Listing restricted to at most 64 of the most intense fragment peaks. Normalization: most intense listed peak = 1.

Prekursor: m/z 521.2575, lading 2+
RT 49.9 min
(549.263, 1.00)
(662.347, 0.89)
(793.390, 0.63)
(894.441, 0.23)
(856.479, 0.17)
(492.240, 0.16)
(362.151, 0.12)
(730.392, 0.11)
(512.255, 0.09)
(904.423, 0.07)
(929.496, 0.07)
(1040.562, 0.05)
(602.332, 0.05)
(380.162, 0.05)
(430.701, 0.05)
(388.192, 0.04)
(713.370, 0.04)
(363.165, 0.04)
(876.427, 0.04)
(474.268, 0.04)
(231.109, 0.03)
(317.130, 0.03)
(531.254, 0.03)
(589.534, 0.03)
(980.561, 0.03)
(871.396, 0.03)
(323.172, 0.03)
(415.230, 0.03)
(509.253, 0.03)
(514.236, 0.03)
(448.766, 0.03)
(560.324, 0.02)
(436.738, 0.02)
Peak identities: y4+ 492.240; y5+ 549.263; y6+ 662.347; y7+ 793.390; y8+ 894.441; b3+ 380.162; y5-H2O+ 531.254; y7-H2O++ 388.192; y8-H2O+ 876.427; b2-H2O+ 231.109; b3-H2O+ 362.151; prec-H2O++ 512.255
Match: FTMIGTTDR (99%)
Modified residues: none | Formula: C44H72N12O15S | Precursor mass error: +4.2 ppm | Backbone bonds with an ion: 5 of 8 | Neutral mass: 1040.500 Da | Order not fixed by the main ion series: T6-R9

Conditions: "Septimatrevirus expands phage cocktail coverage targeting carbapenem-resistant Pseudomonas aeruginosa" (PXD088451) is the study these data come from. The digestion used trypsin. Spectrometer: timsTOF HT.